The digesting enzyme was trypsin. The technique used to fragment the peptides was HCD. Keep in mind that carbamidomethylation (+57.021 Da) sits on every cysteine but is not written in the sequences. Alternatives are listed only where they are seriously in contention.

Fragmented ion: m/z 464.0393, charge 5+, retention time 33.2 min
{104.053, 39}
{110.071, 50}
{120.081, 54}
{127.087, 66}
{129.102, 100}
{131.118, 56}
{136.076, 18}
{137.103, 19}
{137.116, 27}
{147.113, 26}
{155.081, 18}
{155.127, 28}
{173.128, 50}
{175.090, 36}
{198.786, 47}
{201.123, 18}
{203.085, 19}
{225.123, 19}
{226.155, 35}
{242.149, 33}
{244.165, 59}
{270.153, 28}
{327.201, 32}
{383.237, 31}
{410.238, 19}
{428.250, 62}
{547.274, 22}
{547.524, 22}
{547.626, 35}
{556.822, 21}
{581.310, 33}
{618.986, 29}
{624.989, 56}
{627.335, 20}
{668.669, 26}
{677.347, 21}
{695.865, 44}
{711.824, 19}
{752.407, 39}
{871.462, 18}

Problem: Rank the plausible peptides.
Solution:
- LQAMMTHLHMRPSEPKPSPK (confidence 99%)

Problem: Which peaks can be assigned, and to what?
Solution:
104.053 → immonium M
110.071 → immonium H
129.102 → y_1-H2O
147.113 → y_1
175.090 → internal AM-CO
203.085 → internal AM
225.123 → b_2-NH3
226.155 → y_2-H2O
242.149 → b_2
244.165 → y_2
327.201 → y_6^2
410.238 → y_4-H2O
428.250 → y_4
547.626 → y_14^3
581.310 → y_15^3
624.989 → y_16^3
627.335 → y_11^2
668.669 → y_17^3
695.865 → y_12^2
752.407 → y_13^2
871.462 → y_15^2

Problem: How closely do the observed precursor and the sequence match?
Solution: The calculated m/z equals 464.0413; accordingly, the error equals -4.3 ppm.

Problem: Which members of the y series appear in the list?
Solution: y1, y2, y4, y6, y11, y12, y13, y14, y15, y16 and y17.

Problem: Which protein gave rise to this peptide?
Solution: Forkhead box protein P2 (FOXP2, O15409), residues 402 to 421.

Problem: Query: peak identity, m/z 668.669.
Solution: The signal at m/z 668.669 is annotated y_17^3: the last 17 residues (MMTHLHMRPSEPKPSPK), charge 3+.